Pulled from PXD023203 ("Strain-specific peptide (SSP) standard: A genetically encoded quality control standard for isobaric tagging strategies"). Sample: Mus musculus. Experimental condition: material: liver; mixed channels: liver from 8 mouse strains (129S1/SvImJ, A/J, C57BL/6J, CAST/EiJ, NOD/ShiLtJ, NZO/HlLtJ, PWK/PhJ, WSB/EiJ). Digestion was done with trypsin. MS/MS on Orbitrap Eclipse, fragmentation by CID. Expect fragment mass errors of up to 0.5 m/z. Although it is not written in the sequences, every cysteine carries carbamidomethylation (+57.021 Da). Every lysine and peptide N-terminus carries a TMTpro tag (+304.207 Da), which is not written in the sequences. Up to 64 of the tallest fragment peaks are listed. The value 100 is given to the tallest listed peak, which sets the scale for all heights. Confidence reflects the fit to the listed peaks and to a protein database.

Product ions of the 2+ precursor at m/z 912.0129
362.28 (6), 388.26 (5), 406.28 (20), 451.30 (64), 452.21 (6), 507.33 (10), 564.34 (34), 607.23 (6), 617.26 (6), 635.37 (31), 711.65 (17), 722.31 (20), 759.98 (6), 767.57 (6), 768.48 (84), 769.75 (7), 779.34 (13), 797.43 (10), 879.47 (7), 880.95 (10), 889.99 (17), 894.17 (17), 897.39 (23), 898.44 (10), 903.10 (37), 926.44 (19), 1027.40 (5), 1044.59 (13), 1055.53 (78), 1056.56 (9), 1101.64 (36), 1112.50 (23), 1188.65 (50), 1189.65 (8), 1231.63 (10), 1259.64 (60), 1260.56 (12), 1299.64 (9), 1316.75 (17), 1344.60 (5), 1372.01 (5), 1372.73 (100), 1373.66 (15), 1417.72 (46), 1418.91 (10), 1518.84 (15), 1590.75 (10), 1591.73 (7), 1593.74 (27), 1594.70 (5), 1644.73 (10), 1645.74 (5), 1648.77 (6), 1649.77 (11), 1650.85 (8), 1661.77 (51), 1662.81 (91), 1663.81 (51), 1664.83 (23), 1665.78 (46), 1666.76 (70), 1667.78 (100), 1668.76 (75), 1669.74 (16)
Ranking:
1. TTQSGFEGFLK | 0.99
PTMs: only the fixed ones
Formula: C71[13C]14H133N15[15N]4O24
Precursor mass error: -0.5 ppm
Bonds covered: 10 of 10
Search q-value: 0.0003
Protein: Uricase (Uox, P25688)
Taxon: Mus musculus
Stretches of unproven order: none
Ion assignments: [(406.28, "b(1)"), (451.30, "y(1)"), (452.21, "y(1) iso1"), (507.33, "b(2)"), (564.34, "y(2)"), (607.23, "a(3)"), (617.26, "b(3)-H2O"), (635.37, "b(3)"), (711.65, "y(3)"), (722.31, "b(4)"), (768.48, "y(4)"), (779.34, "b(5)"), (879.47, "y(5)-H2O"), (897.39, "y(5)"), (898.44, "y(5) iso1"), (903.10, "parent-H2O++"), (926.44, "b(6)"), (1044.59, "y(6)"), (1055.53, "b(7)"), (1056.56, "b(7) iso1"), (1101.64, "y(7)"), (1112.50, "b(8)"), (1188.65, "y(8)"), (1189.65, "y(8) iso1"), (1231.63, "a(9)"), (1259.64, "b(9)"), (1260.56, "b(9) iso1"), (1299.64, "y(9)-NH3"), (1316.75, "y(9)"), (1372.73, "b(10)"), (1373.66, "b(10) iso1"), (1417.72, "y(10)"), (1418.91, "y(10) iso1")]